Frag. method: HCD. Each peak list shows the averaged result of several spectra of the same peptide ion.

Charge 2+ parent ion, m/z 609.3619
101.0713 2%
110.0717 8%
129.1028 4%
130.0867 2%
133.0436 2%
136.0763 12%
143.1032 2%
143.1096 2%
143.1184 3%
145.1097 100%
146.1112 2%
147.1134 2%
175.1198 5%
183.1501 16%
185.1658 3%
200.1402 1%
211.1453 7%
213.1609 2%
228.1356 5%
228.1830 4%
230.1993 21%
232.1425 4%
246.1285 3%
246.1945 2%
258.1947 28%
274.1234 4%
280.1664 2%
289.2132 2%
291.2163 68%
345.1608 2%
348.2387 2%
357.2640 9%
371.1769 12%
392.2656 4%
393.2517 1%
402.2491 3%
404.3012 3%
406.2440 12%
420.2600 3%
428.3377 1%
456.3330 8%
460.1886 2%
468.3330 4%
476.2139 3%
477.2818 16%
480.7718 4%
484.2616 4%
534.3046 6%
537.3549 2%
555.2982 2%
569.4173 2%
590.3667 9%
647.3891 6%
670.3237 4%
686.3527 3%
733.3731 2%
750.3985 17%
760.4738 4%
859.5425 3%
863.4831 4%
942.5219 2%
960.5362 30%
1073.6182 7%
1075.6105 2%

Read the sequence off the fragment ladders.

The precursor at m/z 609.3619, charge 2+, has a neutral mass of 1216.709 Da.

Reading from the C-terminal end, the y series starts at water plus a proton (19.018):
y1 291.2163: +272.1985 = K(+144.10)
y2 406.2440: +115.0277 = D
y3 477.2818: +71.0378 = A
y4 590.3667: +113.0849 = L/I
y? 750.3985: +160.0318 = a gap that fits C + G (order open)
y? 863.4831: +113.0846 = L/I
y? 960.5362: +97.0531 = P
MH+ exceeds the last y ion by 257.18, corresponding to L/I with the terminal +144.10

b series, N-terminal end first, starting from the mass of a proton (1.007):
b1 258.1947: +257.1874 = L/I with the terminal +144.10
b3 468.3330: +210.1383 = a gap that fits L/I + P (order open)

These steps get as far as (itraq4)-LPL[160.0318]LADK(itraq4), leaving the gaps open. L stands for leucine or isoleucine, which have the same mass.

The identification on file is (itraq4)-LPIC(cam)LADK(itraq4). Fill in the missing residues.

Gap 160.0318 -> C(cam) (160.031)
Total: 1216.709 Da calculated, 1216.709 Da from the precursor.

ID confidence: confident
Explained peaks: 145.11: cleaved tag, 291.22: y(1)+, 960.54: y(7)+, 258.19: b(1)+, 230.20: a(1)+, 750.40: y(5)+, 477.28: y(3)+, 183.15: PI-CO internal, 406.24: y(2)+, 371.18: PIC(cam) internal, 590.37: y(4)+, 211.15: PI internal, 863.48: y(6)+, 480.77: y(7)++, 484.26: PIC(cam)L internal, 274.12: IC(cam) internal, 468.33: b(3)+, 670.32: PIC(cam)LAD internal, 246.13: IC(cam)-CO internal, 133.04: immonium C(cam), 460.19: C(cam)LAD internal, 345.16: C(cam)LA internal, 146.11: cleaved tag isotope, 942.52: y(7)-H2O+, 555.30: PIC(cam)LA internal, 733.37: y(5)-NH3+